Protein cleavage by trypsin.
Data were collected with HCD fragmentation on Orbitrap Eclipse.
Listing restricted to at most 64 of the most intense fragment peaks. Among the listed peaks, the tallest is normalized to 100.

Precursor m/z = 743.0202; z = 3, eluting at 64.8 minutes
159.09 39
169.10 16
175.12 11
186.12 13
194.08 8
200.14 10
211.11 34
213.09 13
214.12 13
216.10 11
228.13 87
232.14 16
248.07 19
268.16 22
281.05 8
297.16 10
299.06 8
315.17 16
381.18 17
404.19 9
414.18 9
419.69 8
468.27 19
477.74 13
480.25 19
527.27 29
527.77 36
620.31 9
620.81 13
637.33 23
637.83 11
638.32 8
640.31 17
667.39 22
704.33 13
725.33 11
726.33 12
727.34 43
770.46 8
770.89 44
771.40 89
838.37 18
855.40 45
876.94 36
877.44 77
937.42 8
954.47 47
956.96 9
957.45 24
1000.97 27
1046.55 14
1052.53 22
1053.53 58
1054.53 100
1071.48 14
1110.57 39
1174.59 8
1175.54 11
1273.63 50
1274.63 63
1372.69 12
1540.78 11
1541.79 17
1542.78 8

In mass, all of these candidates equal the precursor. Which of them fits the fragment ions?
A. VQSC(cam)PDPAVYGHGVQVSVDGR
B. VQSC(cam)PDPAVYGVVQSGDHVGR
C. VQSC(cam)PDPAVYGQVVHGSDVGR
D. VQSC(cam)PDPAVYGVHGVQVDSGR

Candidate B, VQSC(cam)PDPAVYGVVQSGDHVGR. Ion types: b and y; matched: 13 for A, 19 for B, 14 for C and 15 for D.

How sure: 0.99
Fragment ions:
ion	m/z
y1 +R	175.12
y2 +G	232.14
y4 +HV	468.27
y6 +GD	640.31
y7 +S	727.34
y8 +Q	855.40
y9 +V	954.47
y9²⁺	477.74
y10 +V	1053.53
y10²⁺	527.27
y11 +G	1110.57
y12 +Y	1273.63
y13 +V	1372.69
y15 +PA	1540.78
y15²⁺	770.89
y17²⁺ +PD	876.94
y18²⁺ +C(cam)	956.96
b2 +VQ	228.13
b3 +S	315.17
y8-NH3	838.37
y8-NH3²⁺	419.69
b2-NH3	211.11
b3-H2O	297.16
b9-NH3	937.42
a2	200.14
internal PA	169.10
internal PD	213.09
internal QS	216.10
internal SC(cam)	248.07
internal PAV	268.16
internal PDPA	381.18
internal PDPAV	480.25
y10²⁺ M+1	527.77
y12 M+1	1274.63
y15 M+1	1541.79